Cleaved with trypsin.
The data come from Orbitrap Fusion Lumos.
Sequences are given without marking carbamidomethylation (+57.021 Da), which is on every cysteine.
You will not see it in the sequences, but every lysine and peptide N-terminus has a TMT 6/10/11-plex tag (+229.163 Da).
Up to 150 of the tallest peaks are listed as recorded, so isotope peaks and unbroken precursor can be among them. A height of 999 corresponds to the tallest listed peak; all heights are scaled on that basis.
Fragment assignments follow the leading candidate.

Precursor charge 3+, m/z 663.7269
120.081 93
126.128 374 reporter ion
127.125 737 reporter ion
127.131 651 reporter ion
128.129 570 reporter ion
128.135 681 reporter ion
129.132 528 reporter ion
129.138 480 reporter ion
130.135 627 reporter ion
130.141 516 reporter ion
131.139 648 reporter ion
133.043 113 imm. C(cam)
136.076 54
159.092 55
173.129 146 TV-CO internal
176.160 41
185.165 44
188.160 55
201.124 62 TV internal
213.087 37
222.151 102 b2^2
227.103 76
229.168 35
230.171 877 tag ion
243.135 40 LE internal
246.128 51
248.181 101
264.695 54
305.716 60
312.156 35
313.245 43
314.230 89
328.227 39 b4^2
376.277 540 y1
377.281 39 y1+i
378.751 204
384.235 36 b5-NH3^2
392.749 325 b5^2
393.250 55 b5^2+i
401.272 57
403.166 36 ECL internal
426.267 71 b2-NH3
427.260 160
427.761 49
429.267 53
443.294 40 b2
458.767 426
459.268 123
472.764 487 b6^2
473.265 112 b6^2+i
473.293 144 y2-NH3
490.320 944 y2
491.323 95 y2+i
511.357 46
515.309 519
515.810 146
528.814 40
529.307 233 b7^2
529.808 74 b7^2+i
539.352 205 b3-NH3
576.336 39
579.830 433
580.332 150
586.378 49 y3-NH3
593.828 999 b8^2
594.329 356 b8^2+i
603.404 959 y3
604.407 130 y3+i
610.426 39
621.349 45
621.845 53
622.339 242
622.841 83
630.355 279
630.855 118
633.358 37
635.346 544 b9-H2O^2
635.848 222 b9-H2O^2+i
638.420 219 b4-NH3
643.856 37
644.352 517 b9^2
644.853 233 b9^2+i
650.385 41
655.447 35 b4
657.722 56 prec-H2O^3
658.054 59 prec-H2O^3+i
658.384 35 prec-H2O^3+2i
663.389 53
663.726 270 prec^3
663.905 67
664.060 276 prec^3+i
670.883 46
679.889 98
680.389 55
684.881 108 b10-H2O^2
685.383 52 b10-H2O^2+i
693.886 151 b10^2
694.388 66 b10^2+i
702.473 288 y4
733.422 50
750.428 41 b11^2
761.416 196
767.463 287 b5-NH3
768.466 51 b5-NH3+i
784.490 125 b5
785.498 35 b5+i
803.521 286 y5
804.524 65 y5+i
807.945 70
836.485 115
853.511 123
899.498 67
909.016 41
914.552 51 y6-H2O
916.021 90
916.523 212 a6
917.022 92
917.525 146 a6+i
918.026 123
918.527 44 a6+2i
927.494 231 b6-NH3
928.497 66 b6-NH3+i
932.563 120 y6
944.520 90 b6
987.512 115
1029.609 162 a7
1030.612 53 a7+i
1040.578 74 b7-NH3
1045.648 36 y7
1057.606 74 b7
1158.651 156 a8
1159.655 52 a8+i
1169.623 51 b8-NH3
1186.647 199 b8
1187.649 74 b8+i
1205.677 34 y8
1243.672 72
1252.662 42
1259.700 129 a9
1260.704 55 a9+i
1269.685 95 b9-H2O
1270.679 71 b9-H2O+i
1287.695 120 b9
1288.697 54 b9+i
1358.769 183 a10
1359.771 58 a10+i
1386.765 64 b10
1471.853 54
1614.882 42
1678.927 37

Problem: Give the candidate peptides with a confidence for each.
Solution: GRLVECLETVLNK, very strong, 99%

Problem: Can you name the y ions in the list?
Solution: y1, y2, y3, y4, y5, y6, y7 and y8.

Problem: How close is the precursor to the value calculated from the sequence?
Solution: The m/z should be 663.7238 in theory, so the error is +4.7 ppm.

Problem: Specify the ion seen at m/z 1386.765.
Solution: The peak at m/z 1386.765 is assigned to b10, which represents the first 10 residues (GRLVECLETV), charge 1+.